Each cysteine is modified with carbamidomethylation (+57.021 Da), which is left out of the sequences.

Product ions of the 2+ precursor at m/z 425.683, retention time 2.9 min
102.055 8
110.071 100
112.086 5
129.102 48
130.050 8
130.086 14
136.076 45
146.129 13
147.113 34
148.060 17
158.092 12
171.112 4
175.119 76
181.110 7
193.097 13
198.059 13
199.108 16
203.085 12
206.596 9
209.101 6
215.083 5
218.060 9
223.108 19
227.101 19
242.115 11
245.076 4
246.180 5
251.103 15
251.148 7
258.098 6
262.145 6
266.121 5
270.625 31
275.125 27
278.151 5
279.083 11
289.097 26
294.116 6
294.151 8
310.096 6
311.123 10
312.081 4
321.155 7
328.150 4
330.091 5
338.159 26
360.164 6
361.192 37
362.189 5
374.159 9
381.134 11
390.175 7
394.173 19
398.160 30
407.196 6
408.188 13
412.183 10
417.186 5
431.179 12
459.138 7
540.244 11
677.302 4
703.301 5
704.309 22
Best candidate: HHHAGYE
Estimated confidence: 90%
Theoretical neutral mass: 849.3518 Da | Explained intensity: 31% | Species: Homo sapiens | Residues the ladder does not order: none
Ions assigned:
102.055 → imm E
110.071 → imm H
130.050 → y(1)-H2O
136.076 → imm Y
148.060 → y(1)
242.115 → b(4)++
270.625 → b(5)++
275.125 → b(2)
311.123 → y(2)
394.173 → b(3)-H2O
412.183 → b(3)
540.244 → b(5)
703.301 → b(6)

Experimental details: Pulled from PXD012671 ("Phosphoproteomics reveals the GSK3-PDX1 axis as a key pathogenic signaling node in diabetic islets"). The study's record names Homo sapiens and Mus musculus. The peptides come from proteins digested with trypsin. Fragmentation: HCD; instrument: Q Exactive.